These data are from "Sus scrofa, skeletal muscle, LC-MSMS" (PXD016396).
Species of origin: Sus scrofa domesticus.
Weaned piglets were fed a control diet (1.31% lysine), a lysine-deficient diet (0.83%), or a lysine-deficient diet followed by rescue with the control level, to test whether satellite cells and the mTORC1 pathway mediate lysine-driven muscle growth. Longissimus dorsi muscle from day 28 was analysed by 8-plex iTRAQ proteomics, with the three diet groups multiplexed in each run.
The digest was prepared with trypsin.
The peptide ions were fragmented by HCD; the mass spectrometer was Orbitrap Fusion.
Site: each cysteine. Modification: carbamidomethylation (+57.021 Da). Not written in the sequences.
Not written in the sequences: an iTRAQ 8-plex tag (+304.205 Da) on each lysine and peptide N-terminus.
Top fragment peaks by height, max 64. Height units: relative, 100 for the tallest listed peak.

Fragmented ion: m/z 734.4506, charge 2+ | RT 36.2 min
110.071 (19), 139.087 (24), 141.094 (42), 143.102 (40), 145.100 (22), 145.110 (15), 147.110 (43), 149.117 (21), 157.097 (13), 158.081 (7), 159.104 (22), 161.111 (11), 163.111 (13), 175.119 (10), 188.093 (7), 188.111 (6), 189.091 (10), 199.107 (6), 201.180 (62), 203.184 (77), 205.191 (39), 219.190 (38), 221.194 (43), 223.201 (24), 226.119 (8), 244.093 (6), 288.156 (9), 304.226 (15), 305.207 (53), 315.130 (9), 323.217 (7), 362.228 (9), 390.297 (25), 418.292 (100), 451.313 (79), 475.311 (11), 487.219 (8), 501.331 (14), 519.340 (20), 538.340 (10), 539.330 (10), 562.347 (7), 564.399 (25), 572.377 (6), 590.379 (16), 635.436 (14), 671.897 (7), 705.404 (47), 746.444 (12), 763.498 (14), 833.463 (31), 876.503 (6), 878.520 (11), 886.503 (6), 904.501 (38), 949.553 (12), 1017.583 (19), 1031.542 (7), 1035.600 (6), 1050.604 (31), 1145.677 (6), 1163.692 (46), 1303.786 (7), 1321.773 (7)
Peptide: ITADQALK (0.99)
Modified residues: only the fixed ones | Theoretical neutral mass: 1466.8918 Da | Error: -3.5 ppm | Explained intensity: 37% | Backbone bonds with an ion: 7 of 7 | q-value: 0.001 | Measured neutral mass: 1466.887 Da
Fragment assignments:
int(ADQ) 315.13
a1 390.30
b1 418.29
y1 451.31
b2-H2O 501.33
b2 519.34
y2 564.40
b3 590.38
y3 635.44
b4 705.40
y4 763.50
b5 833.46
a6 876.50
y5 878.52
b6 904.50
y6 949.55
b7 1017.58
y7 1050.60